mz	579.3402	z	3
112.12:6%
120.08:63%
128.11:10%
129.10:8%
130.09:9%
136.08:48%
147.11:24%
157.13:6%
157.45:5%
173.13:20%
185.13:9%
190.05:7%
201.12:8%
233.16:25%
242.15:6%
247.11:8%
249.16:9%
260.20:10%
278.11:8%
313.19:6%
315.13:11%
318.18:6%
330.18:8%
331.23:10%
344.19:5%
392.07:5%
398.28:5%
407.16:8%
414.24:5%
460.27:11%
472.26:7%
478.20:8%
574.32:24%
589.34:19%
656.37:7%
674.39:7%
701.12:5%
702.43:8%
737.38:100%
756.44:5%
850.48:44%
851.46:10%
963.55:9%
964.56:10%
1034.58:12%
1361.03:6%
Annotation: y1+ +K (147.11); y2+ +L (260.20); y3+ +A (331.23); y4+ +E (460.27); y5+ +N (574.32); y6+ +Y (737.38); y7+ +I (850.48); y8+ +L (963.55); y9+ +A (1034.58); b2+ +VT (201.12); b6+ (589.34); b7+ +L (702.43); y1-H2O+ (129.10); y1-NH3+ (130.09); b3-H2O+ (330.18); a2+ (173.13); AL-CO internal (157.13); AL internal (185.13); LGA internal (242.15); YN internal (278.11); GALA internal (313.19); NEA internal (315.13); FLG internal (318.18); YNE internal (407.16); YNEA internal (478.20); F immonium (120.08); Y immonium (136.08); y8+ isotope (964.56)
Interpretation: VTFLGALALIYNEALK (confidence 0.99)
Theoretical neutral mass: 1734.9920 Da; Mass error: +3.9 ppm; Share of listed intensity explained: 79%; Bonds covered: 11 of 15; Source protein: Protein S100-A6 (S100A6, P06703); Protein's organism: Homo sapiens

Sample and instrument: The biological source of the sample is Homo sapiens. Sample conditions: material: cells; extract: HLA class I bound peptides (immunoprecipitation); fraction: SCX fraction 3. Fragmentation: HCD.